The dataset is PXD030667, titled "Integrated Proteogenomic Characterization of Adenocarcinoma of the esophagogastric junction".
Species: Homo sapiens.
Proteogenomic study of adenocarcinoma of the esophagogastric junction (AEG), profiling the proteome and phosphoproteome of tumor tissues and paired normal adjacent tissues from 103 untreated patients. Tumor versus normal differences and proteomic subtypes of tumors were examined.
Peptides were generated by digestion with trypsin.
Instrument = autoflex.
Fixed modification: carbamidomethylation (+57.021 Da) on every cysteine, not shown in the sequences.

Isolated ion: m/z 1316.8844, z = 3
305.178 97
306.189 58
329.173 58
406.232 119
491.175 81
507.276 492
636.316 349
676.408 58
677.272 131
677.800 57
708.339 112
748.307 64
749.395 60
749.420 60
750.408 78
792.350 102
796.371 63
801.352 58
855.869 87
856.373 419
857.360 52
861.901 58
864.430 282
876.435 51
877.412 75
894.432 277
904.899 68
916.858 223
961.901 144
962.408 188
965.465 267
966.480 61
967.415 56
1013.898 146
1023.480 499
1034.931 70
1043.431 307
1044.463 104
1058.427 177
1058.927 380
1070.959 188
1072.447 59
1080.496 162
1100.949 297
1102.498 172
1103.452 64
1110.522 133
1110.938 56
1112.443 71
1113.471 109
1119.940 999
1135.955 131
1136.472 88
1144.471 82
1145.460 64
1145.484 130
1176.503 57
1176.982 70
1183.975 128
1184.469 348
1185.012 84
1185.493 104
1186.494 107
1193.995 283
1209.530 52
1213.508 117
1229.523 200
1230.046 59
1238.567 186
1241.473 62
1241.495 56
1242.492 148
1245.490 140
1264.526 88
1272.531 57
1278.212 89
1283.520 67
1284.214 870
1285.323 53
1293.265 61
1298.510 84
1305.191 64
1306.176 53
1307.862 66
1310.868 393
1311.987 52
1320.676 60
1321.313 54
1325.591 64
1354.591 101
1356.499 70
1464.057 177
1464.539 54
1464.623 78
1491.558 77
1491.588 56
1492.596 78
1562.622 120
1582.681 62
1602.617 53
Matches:
1) TINNQHSVESQDNDQPDYDSVAS[+79.9663]DEDTDLETTASK	secure
Precursor mass error: +8.5 ppm | Intensity explained: 65% | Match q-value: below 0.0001 | Taxon: Homo sapiens | Precursor neutral mass: 3947.631 Da | Residues whose order the peaks leave open: T1-I2, N3-H6, S7-V8, P16-D17, S23-D24, A33-K35
Peak assignments: y20^2 = 1119.940; precursor-H3PO4^3 = 1284.214; b9 = 1023.480; y5 = 507.276; precursor-H2O^3 = 1310.868; y6 = 636.316; y21^2 13C = 1184.469; b18^2 = 1043.431; b19^2 = 1100.949; b21^2 = 1193.995; y8 = 864.430; b8 = 894.432; y9 = 965.465; b22^2 = 1229.523; b17^2 13C = 962.408; y20-H3PO4^2 = 1070.959; b11 = 1238.567; y10 = 1080.496; y18^2 = 1013.898; b17^2 = 961.901; y33^3 = 1245.490; b10 = 1110.522; int(PDYDSV) = 677.272; b20-NH3^2 = 1135.955; y21^2 = 1183.975; y14 = 1562.622; y4 = 406.232; b6 = 708.339; b21-NH3^2 = 1185.493; y3 = 305.178; b15^2 = 855.869; b21-H2O^2 = 1185.012; y23^2 = 1298.510; b20^2 = 1144.471; int(PDYD) = 491.175; y14-H3PO4 = 1464.623; b26^2 = 1492.596; b8-NH3 = 877.412; b18-NH3^2 = 1034.931; b14 = 1582.681; y7 = 749.395; y22^2 = 1241.495; y13 = 1491.588; y20-H2O^2 = 1110.938; y11 = 1209.530; b8-H2O = 876.435